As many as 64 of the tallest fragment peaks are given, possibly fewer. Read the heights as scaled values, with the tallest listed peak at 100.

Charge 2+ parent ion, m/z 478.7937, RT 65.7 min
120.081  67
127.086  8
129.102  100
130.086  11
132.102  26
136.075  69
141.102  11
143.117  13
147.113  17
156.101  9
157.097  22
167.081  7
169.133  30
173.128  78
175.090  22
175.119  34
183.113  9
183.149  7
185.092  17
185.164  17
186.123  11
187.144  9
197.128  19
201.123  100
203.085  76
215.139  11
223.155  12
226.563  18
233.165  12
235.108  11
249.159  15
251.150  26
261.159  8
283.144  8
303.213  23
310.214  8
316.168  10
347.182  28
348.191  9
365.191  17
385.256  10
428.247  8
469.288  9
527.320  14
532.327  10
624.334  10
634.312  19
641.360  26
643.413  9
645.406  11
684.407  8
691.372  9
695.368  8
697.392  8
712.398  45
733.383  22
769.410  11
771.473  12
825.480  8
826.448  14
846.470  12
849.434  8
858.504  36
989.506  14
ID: KEGIVNALL, probability 0.85 or something else, probability 0.15
Chemical formula: C43H77N11O13
Calculated monoisotopic mass: 955.5702 Da
Intensity explained: 12%
Bonds covered: 5 of 8
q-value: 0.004
Protein's organism: Fervidobacterium pennivorans
Order not fixed by the main ion series: K1-I4
Peaks accounted for:
132.102 y1
428.247 b4
527.320 b5
641.360 b6
712.398 b7
825.480 b8
624.334 b6-NH3
695.368 b7-NH3
348.191 b7-NH3 2+
684.407 a7

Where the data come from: Sampled organism(s): Fervidobacterium pennivorans DSM 9078. Experimental condition: strain: DSM 9078; genome: CP003260. The peptides result from digestion with trypsin. The instrument was Orbitrap Exploris 480.